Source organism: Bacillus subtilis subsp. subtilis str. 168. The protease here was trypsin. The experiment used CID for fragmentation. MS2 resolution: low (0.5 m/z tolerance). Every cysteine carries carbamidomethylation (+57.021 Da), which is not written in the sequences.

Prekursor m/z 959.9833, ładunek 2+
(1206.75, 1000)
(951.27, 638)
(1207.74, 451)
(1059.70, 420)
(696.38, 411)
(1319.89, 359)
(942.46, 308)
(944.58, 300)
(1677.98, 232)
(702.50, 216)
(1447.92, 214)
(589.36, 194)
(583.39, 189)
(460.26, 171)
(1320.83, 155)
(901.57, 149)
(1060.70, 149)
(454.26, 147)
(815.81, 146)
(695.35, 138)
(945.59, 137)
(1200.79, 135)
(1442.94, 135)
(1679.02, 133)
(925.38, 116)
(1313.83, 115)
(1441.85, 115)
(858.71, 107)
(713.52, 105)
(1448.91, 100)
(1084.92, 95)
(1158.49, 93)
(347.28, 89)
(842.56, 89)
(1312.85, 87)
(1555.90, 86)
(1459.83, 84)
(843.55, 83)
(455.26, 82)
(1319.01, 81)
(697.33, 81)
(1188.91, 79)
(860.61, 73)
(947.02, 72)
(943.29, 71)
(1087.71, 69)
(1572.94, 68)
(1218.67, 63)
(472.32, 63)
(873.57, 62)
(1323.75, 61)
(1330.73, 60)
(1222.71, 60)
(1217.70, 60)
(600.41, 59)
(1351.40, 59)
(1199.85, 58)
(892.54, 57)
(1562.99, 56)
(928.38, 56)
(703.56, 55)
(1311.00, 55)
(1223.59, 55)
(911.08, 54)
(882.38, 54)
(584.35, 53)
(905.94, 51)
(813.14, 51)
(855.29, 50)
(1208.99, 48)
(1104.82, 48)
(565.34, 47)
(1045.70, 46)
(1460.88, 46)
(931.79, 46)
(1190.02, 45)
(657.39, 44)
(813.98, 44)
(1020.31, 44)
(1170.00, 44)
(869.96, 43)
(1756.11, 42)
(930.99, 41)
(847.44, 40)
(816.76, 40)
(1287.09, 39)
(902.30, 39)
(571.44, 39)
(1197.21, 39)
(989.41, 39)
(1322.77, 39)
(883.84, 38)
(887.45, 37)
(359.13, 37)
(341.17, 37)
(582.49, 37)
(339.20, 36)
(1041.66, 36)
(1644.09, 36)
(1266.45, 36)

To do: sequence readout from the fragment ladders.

A neutral mass of 1917.952 Da follows from the precursor at m/z 959.9833 with charge 2+.

Start at 19.018 (water plus a proton) and follow the y series from the C-terminus:
y? 347.28: +328.26 = a gap of unknown composition
y? 460.26: +112.98 = L/I
y? 589.36: +129.10 = E
y? 702.50: +113.14 = L/I
y? 815.81: +113.31 = L/I
y? 944.58: +128.77 = E
y? 1059.70: +115.12 = D
y? 1206.75: +147.05 = F
y? 1319.89: +113.14 = L/I
y? 1447.92: +128.03 = K/Q
y? 1562.99: +115.07 = D
y? 1677.98: +114.99 = D
MH+ minus the last y ion: 240.98 = possibly K/Q + L/I

b ladder, starting at 1.007 for a proton, read from the N-terminus:
b? 472.32: +471.31 = a gap of unknown composition
b? 600.41: +128.09 = K/Q
b? 713.52: +113.11 = L/I
b? 860.61: +147.09 = F
b? 1217.70: +357.09 = a gap of unknown composition
b? 1330.73: +113.03 = L/I
b? 1459.83: +129.10 = E
b? 1572.94: +113.11 = L/I
b? 1644.09: +71.15 = A
Spacing between the final b ion and MH+ minus water: 256.86 = possibly A + W, or C(+57.02) + P, or E + K/Q, or R + T

Sequence with mass gaps: [gap 240.98]DD(K/Q)LFDELLELA[gap 256.86]. Mass does not tell L from I, so L stands for either.

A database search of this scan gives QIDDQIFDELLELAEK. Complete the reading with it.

The gap of 240.98 is QI, calculated 241.143.
The gap of 256.86 is EK, calculated 257.138.
Its calculated mass is 1917.957 Da, and the precursor gives 1917.952.

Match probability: 99%
Annotation:
| m/z | ion |
|---|---|
| 1206.75 | y10 |
| 951.27 | parent-H2O^2 |
| 1207.74 | y10 iso1 |
| 1059.70 | y9 |
| 696.38 | b6-NH3 |
| 1319.89 | y11 |
| 944.58 | y8 |
| 1677.98 | y14 |
| 702.50 | y6 |
| 1447.92 | y12 |
| 589.36 | y5 |
| 583.39 | b5-NH3 |
| 460.26 | y4 |
| 1320.83 | y11 iso1 |
| 1060.70 | y9 iso1 |
| 454.26 | b4-H2O |
| 815.81 | y7 |
| 695.35 | b6-H2O |
| 945.59 | y8 iso1 |
| 1679.02 | y14 iso1 |
| 1313.83 | b11-NH3 |
| 1441.85 | b12-H2O |
| 713.52 | b6 |
| 1448.91 | y12 iso1 |
| 347.28 | y3 |
| 842.56 | b7-H2O |
| 1312.85 | b11-H2O |
| 1555.90 | b13-NH3 |
| 1459.83 | b12 |
| 697.33 | b6-NH3 iso1 |
| 860.61 | b7 |
| 1572.94 | b13 |
| 472.32 | b4 |
| 1330.73 | b11 |
| 1217.70 | b10 |
| 600.41 | b5 |
| 1562.99 | y13 |
| 703.56 | y6 iso1 |
| 584.35 | b5-NH3 iso1 |
| 1460.88 | b12 iso1 |
| 816.76 | y7 iso1 |
| 571.44 | y5-H2O |
| 582.49 | b5-H2O |
| 339.20 | b3-H2O |
| 1041.66 | y9-H2O |
| 1644.09 | b14 |